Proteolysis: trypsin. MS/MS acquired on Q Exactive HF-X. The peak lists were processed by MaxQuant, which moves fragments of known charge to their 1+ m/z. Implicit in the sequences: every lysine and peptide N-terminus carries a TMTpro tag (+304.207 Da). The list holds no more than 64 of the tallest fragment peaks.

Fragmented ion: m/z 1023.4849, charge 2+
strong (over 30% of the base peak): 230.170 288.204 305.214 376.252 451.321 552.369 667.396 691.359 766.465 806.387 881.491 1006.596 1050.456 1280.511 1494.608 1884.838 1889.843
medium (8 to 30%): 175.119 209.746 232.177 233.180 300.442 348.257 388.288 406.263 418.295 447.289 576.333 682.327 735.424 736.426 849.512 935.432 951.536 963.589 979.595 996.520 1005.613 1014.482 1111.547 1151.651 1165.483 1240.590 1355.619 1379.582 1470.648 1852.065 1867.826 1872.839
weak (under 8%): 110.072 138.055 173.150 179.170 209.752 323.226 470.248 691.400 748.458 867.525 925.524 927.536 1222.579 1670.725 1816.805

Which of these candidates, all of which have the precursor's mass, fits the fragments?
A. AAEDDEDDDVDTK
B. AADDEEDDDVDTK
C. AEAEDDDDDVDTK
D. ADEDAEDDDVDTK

It is A, AAEDDEDDDVDTK. Totals of matched b and y ions: 22 for A, 18 for B, 17 for C and 17 for D.

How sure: high, 99%
Fragment matches:
552.369	y2
376.252	b1
1280.511	b9
451.321	y1
1494.608	b11
806.387	b5
691.359	b4
667.396	y3
305.214	tag ion
881.491	y5
766.465	y4
1050.456	b7
996.520	y6
1165.483	b8
576.333	b3
447.289	b2
348.257	a1
1240.590	y8
1111.547	y7
1014.482	prec-H2O^2
1379.582	b10
1355.619	y9
935.432	b6
1470.648	y10
748.458	y4-H2O
1670.725	y12
1222.579	y8-H2O